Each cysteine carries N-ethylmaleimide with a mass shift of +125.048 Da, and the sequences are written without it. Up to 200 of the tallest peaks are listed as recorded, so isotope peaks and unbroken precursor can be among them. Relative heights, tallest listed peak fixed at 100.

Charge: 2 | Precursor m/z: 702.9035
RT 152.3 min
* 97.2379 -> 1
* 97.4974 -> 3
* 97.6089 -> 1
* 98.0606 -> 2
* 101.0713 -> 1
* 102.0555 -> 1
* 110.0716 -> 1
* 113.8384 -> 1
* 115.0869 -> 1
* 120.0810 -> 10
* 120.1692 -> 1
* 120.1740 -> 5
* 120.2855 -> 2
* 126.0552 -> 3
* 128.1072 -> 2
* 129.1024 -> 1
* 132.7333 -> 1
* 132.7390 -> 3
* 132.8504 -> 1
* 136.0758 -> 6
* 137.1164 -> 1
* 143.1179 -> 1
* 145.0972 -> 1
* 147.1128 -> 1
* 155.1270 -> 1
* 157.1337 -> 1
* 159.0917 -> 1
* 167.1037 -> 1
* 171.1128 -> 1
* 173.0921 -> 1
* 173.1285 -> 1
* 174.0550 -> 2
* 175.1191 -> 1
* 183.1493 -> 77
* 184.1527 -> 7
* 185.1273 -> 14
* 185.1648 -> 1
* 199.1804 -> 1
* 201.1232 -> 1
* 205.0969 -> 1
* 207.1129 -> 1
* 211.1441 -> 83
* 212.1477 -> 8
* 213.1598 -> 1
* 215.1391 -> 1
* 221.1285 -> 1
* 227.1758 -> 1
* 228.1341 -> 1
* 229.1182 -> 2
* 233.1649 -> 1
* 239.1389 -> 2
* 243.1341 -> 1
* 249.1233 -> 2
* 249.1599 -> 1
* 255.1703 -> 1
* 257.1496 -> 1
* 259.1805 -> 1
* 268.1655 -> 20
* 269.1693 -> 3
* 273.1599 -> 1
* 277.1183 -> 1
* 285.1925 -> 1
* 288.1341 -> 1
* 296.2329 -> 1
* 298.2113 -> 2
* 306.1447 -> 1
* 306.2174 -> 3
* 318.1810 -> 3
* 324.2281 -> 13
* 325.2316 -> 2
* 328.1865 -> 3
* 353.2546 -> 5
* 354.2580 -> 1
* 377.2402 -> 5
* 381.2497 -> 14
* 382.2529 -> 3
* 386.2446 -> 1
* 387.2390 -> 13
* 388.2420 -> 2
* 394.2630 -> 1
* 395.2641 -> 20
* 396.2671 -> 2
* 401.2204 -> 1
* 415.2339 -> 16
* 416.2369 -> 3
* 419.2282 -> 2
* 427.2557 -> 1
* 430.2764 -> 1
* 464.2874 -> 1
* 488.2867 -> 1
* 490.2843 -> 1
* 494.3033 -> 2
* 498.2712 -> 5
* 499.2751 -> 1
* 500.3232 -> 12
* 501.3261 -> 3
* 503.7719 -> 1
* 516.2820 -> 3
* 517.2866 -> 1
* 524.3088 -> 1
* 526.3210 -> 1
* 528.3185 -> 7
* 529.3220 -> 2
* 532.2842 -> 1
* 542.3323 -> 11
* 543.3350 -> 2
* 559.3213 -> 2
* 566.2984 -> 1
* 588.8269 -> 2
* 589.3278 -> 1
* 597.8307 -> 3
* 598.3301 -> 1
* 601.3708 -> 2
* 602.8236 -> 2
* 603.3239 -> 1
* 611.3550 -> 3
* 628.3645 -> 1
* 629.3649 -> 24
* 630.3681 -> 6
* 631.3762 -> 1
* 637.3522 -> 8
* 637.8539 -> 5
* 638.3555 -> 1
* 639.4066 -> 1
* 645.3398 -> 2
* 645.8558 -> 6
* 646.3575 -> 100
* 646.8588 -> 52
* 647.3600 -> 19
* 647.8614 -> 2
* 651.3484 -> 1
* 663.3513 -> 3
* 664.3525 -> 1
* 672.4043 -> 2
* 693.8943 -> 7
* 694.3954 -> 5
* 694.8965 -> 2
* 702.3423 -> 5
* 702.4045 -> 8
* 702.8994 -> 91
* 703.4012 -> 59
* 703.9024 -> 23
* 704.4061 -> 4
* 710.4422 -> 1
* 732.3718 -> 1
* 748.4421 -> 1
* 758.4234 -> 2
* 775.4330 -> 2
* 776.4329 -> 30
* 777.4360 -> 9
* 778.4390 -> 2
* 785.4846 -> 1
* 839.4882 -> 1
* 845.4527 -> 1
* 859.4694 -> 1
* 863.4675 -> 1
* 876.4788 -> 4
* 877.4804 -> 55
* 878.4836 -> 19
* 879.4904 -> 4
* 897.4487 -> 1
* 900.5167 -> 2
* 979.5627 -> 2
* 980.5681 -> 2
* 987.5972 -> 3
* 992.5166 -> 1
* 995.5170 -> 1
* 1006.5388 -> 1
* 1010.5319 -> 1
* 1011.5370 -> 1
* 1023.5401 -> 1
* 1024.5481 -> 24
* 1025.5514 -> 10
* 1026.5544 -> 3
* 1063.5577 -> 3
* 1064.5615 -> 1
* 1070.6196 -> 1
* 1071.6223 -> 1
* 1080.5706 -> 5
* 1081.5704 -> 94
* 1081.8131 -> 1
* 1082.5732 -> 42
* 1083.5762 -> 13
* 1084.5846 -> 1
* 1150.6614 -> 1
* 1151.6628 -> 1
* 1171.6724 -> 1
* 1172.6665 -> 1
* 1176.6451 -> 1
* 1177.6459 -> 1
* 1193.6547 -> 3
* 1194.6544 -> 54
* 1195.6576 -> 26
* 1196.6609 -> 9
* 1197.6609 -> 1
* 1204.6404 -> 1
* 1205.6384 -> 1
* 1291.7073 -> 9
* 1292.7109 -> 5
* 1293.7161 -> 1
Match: LPLGFTFSFPLR(+10.01)
Confidence: 99%
Lower-ranked matches: none close
Formula: C64[13C]6H103N11[15N]4O15 | Calculated mass: 1403.7841 Da | Intensity explained: 87% | Bond coverage: 11 of 11 | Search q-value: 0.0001 | From protein: Phosphotransferase (Hex-A, Q9W330) | Residues: 219-230 | Neutral mass: 1403.792 Da | Stretches of unproven order: none
Labelled peaks:
120.0810 Imm-F
143.1179 int(LG-CO)
171.1128 int(LG)
183.1493 a2
184.1527 a2+i
185.1273 y1
205.0969 int(GF)
211.1441 b2
212.1477 b2+i
221.1285 int(FT-CO)
249.1233 int(FT)
268.1655 int(PLG)
269.1693 int(PLG)+i
288.1341 int(GFT-H2O)
296.2329 a3
298.2113 y2
306.1447 int(GFT)
306.2174 b3-H2O
318.1810 int(LGF)
324.2281 b3
325.2316 b3+i
353.2546 a4
354.2580 a4+i
381.2497 b4
382.2529 b4+i
395.2641 y3
396.2671 y3+i
415.2339 int(PLGF)
416.2369 int(PLGF)+i
419.2282 int(LGFT)
500.3232 a5
501.3261 a5+i
503.7719 y8-H2O^2
516.2820 int(PLGFT)
517.2866 int(PLGFT)+i
528.3185 b5
529.3220 b5+i
532.2842 y9-H2O^2
542.3323 y4
543.3350 y4+i
588.8269 y10-H2O^2
589.3278 y10-H2O^2+i
597.8307 y10^2
598.3301 y10^2+i
601.3708 a6
611.3550 b6-H2O
629.3649 b6
630.3681 b6+i
631.3762 b6+2i
637.3522 y11-H2O^2
637.8539 y11-H2O^2+i
638.3555 y11-H2O^2+2i
646.3575 y11^2
646.8588 y11^2+i
647.3600 y11^2+2i
647.8614 y11^2+3i
663.3513 int(PLGFTF)
664.3525 int(PLGFTF)+i
693.8943 p-H2O^2
694.3954 p-H2O^2+i
694.8965 p-H2O^2+2i
702.8994 p^2
703.4012 p^2+i
703.9024 p^2+2i
704.4061 p^2+3i
748.4421 a7
758.4234 b7-H2O
776.4329 b7
777.4360 b7+i
778.4390 b7+2i
845.4527 b8-H2O
859.4694 y7-H2O
863.4675 b8
877.4804 y7
878.4836 y7+i
879.4904 y7+2i
992.5166 b9-H2O
1006.5388 y8-H2O
1010.5319 b9
1011.5370 b9+i
1024.5481 y8
1025.5514 y8+i
1026.5544 y8+2i
1063.5577 y9-H2O
1064.5615 y9-H2O+i
1081.5704 y9
1082.5732 y9+i
1083.5762 y9+2i
1084.5846 y9+3i
1176.6451 y10-H2O
1177.6459 y10-H2O+i
1194.6544 y10
1195.6576 y10+i
1196.6609 y10+2i
1197.6609 y10+3i
1291.7073 y11
1292.7109 y11+i
1293.7161 y11+2i

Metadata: Sampled organism(s): Drosophila melanogaster. The sample: strain: S2R+; material: cells; silac mix: Hakai knockdown (heavy) vs lacZ control knockdown (light), forward. Proteins were cut into peptides with trypsin. Acquisition: HCD on Q Exactive Plus.